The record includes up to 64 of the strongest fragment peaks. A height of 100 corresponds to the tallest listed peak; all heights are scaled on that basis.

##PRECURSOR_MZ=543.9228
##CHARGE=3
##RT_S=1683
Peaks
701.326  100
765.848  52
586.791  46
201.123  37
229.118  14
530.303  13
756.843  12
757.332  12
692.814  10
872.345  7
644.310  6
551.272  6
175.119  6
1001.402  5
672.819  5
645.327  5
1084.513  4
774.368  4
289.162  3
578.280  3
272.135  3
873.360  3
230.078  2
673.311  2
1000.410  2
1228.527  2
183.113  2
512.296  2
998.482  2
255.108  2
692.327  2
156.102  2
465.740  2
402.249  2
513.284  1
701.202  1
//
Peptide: VEGGDAGNREDQINR
P(correct): 99%
PTMs: none; Monoisotopic mass: 1628.7503 Da; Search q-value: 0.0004; Source protein: Large ribosomal subunit protein uL30 (Rpl7, P14148); Observed mass: 1628.747 Da; Residues the ladder does not order: G7-N8
Peak assignments: y1 175.119, a2 201.123, b2 229.118, internal GGD 230.078, y2-NH3 272.135, y2 289.162, y3 402.249, y7++ 465.740, y4-H2O 512.296, y4-NH3 513.284, y4 530.303, y9++ 551.272, y10-NH3++ 578.280, y10++ 586.791, y11++ 644.310, y5 645.327, y12++ 672.819, y13-H2O++ 692.327, y13-NH3++ 692.814, y13++ 701.326, y14-H2O++ 756.843, y14++ 765.848, y6 774.368, y9-NH3 1084.513, b12 1228.527

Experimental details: Taxonomy: Mus musculus. Protease for the digest: trypsin. Note that the data were acquired on Orbitrap Exploris 480 with HCD fragmentation.